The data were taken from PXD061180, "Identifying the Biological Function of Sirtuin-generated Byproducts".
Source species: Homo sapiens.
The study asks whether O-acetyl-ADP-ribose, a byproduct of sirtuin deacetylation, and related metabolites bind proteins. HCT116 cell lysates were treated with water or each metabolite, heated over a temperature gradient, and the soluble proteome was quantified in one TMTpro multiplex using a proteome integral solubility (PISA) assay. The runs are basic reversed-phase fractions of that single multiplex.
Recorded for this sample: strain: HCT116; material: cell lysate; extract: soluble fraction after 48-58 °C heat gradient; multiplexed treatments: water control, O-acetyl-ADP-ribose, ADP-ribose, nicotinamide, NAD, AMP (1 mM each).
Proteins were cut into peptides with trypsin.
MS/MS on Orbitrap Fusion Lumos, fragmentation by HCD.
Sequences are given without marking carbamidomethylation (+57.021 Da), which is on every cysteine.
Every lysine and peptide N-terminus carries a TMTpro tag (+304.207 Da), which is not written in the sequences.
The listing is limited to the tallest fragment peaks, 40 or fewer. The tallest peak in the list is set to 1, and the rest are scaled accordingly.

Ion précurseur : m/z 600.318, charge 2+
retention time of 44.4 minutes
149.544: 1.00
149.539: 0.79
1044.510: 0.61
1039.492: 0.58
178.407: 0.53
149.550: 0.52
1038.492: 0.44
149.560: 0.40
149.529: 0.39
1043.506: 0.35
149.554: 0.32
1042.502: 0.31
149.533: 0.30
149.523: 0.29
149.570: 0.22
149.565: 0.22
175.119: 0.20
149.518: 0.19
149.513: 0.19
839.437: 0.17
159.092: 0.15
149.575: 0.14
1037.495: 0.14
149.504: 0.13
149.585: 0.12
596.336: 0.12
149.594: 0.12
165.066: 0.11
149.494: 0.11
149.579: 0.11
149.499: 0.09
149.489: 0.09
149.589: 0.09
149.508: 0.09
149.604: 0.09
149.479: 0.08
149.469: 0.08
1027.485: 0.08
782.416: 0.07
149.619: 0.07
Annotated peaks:
* 175.119 = y1 +R
* 596.336 = b3 +SGF
* 782.416 = b4 +W
* 839.437 = b5 +G
* 159.092 = immonium W
Top hit: SGFWGWR, probability 0.90
PTMs: only the fixed ones
Chemical formula: C52[13C]7H79N13[15N]2O12
Calculated monoisotopic mass: 1198.6208 Da
Matched intensity: 7%
Cleavages seen: 4 of 6
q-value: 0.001
Source protein: Ankyrin repeat domain-containing protein 13A (ANKRD13A, Q8IZ07)
Organism: Homo sapiens
Measured neutral mass: 1198.621 Da
Order not fixed by the main ion series: S1-F3